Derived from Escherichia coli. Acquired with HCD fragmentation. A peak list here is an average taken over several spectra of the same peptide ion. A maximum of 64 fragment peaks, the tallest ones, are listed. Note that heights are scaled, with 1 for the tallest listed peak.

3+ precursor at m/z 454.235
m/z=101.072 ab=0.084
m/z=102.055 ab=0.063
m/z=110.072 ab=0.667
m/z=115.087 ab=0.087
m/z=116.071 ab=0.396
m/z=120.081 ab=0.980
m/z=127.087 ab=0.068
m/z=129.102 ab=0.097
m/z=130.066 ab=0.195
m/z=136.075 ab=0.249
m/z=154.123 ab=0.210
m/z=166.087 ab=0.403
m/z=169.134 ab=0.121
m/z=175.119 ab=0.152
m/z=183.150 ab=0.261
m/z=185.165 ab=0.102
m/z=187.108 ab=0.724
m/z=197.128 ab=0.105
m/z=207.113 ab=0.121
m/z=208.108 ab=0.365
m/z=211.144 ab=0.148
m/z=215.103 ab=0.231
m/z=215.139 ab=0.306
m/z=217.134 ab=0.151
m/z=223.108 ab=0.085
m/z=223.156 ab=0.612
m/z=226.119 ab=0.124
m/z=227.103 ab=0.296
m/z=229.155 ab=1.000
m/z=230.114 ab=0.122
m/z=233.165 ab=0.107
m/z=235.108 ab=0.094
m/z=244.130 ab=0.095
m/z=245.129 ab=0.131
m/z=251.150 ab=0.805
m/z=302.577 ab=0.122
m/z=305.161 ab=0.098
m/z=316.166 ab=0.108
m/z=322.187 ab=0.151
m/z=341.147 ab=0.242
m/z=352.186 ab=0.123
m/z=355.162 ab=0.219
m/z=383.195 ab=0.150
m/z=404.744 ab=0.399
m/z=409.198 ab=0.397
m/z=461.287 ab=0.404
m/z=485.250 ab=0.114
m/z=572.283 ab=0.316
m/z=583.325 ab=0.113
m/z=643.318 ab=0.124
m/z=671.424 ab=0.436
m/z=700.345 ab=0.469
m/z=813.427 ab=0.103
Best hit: DVVSFLGASYFR (confident)
PTMs: none
Molecular formula: C64H93N15O18
Monoisotopic mass: 1359.6823 Da
Explained intensity: 28%
Cleavages seen: 8 of 11
Protein match: Glucans biosynthesis protein D (mdoD, P40120)
Residues: 173-184
Residues the ladder does not order: D1-V2, V3-F5
Peak assignments: 120.08 immonium F | 136.08 immonium Y | 175.12 y1 | 187.11 a2 | 215.10 b2 | 305.16 y2-NH3 | 322.19 y2 | 383.20 b4-H2O | 485.25 y3 | 572.28 y4 | 643.32 y5 | 700.35 y6 | 813.43 y7